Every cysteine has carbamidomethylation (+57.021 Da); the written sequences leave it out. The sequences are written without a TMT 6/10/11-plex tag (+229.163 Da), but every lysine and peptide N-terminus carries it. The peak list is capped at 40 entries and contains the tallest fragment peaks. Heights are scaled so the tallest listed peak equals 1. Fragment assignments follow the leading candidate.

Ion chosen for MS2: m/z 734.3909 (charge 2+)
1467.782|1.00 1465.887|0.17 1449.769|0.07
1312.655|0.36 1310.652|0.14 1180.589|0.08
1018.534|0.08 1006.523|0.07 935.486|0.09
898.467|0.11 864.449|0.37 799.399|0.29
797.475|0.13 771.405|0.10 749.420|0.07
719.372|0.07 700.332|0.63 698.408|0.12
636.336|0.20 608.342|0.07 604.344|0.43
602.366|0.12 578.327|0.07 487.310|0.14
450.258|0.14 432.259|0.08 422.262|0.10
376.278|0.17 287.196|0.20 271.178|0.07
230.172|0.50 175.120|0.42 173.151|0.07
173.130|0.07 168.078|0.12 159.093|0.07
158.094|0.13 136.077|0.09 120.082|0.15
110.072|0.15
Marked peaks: y1 = 175.120; y6 = 604.344; y7 = 719.372; y9 = 1018.534; b1 = 287.196; b2 = 450.258; b3 = 636.336; b4 = 749.420; b5 = 864.449; b6 = 935.486; b7 = 1006.523; b9 = 1180.589; y1-17 = 158.094; y2-17 = 271.178; a2 = 422.262; a3 = 608.342; precursor = 1467.782; imm. Y = 136.077; imm. W = 159.093; cleaved tag = 230.172
Hits:
#1 GYWIDAASSLR (0.99)
Modifications: only the fixed ones | Chemical formula: C64[13C]4H103N16[15N]O19 | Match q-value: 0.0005 | Precursor neutral mass: 1466.767 Da

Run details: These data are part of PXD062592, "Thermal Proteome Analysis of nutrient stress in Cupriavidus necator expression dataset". The specimen is from Cupriavidus necator H16. The sample: strain: H16; material: cells. The peptides result from digestion with trypsin. The peptides were measured on Q Exactive. Fragments with a clear isotope pattern were recalculated as singly charged ions.